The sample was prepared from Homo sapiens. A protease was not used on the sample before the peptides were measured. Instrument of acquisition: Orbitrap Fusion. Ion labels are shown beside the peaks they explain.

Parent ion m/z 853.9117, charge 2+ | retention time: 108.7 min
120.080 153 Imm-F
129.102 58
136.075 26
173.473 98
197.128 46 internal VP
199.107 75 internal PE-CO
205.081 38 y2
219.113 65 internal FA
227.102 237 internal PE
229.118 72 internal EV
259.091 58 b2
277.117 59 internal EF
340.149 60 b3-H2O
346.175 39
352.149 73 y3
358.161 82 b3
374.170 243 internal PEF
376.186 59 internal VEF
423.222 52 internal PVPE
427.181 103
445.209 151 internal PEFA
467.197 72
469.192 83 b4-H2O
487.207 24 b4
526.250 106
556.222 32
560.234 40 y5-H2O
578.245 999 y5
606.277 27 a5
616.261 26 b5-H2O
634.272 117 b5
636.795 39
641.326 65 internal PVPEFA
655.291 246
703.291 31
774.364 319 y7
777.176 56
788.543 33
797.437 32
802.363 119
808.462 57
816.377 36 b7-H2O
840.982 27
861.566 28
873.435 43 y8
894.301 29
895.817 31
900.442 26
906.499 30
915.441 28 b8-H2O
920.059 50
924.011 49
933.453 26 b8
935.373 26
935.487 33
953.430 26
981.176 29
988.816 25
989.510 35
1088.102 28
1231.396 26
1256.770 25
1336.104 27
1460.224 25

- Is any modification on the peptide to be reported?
  No reportable modification.

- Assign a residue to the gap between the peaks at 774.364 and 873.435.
  That is a gap of 99.071, so it matches valine (V) (residue mass 99.068).

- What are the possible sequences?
  EEVEFISVPVPEFAD
Match confidence: secure, 99%
Other possibilities: none in contention

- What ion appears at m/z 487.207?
  Ion: b4. m/z: 487.207. Corresponds to the first 4 residues (EEVE), charge 1+.

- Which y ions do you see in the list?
  y2, y3, y5, y7 and y8.

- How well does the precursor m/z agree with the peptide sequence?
  That is an error of +0.1 ppm, since the calculated m/z is 853.9116.